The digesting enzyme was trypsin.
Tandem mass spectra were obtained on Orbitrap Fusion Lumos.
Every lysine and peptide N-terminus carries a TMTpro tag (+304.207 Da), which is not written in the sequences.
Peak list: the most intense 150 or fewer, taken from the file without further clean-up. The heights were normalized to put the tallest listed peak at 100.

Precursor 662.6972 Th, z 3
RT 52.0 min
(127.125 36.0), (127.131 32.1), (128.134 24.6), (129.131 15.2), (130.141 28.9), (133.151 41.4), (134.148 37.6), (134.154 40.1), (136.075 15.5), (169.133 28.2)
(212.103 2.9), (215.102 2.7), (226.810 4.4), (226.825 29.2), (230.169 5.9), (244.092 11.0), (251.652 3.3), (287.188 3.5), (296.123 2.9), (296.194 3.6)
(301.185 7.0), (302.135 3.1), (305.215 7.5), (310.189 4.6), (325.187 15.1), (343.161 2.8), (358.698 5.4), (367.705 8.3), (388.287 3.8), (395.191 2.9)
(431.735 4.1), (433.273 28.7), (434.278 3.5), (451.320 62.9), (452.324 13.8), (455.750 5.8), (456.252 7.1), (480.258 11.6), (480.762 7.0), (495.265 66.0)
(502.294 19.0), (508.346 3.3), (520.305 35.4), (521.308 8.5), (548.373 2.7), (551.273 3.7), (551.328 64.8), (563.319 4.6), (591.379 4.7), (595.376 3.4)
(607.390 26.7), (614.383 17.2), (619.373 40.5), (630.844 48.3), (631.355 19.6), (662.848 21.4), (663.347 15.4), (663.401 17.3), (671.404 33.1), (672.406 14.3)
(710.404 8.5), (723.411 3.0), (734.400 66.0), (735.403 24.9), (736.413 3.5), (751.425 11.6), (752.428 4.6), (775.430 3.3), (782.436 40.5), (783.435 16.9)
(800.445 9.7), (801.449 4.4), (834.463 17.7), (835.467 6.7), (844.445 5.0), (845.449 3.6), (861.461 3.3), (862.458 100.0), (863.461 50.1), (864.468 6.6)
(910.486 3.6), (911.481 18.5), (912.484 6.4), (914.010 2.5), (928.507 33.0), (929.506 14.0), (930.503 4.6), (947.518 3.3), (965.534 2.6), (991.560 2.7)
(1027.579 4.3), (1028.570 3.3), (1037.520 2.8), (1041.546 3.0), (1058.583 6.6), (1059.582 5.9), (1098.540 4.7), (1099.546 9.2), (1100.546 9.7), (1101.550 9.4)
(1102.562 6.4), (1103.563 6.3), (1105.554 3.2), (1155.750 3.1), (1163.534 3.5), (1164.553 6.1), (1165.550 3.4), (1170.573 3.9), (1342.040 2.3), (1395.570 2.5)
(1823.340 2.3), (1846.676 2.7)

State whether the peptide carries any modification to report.
Affirmative: formylation on T9.

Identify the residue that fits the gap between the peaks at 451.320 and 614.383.
With a residue mass of 163.063, tyrosine (Y) matches the gap of 163.063.

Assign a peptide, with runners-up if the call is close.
{"QSVDQPVQT(fo)GYK": 0.90}

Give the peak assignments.
127.13 is tag reporter, 127.13 is tag reporter, 128.13 is tag reporter, 129.13 is tag reporter, 130.14 is tag reporter, 133.15 is tag reporter, 134.15 is tag reporter, 134.15 is tag reporter, 136.08 is Y immonium, 215.10 is internal VD, 244.09 is internal DQ, 302.14 is internal SVD, 305.22 is intact tag, 325.19 is internal QPV, 343.16 is internal VDQ, 433.27 is b1, 434.28 is b1 iso1, 451.32 is y1, 452.32 is y1 iso1, 455.75 is y5-H2O++, 502.29 is b2-H2O, 520.31 is b2, 521.31 is b2 iso1, 591.38 is a3, 614.38 is y2, 619.37 is b3, 671.40 is y3, 672.41 is y3 iso1, 734.40 is b4, 735.40 is b4 iso1, 782.44 is y4-H2O, 783.44 is y4-H2O iso1, 800.45 is y4, 801.45 is y4 iso1, 834.46 is a5, 835.47 is a5 iso1, 844.45 is b5-H2O, 845.45 is b5-H2O iso1, 862.46 is b5, 863.46 is b5 iso1, 864.47 is b5 iso2, 911.48 is y5-NH3, 912.48 is y5-NH3 iso1, 928.51 is y5, 929.51 is y5 iso1, 930.50 is y5 iso2, 1027.58 is y6, 1041.55 is b7-NH3, 1058.58 is b7, 1059.58 is b7 iso1

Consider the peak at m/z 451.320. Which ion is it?
The ion observed at m/z 451.320 is y1. It represents the last residue (K), charge 1+.

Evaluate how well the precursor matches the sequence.
Error in ppm: -0.9 (calculated m/z 662.6978).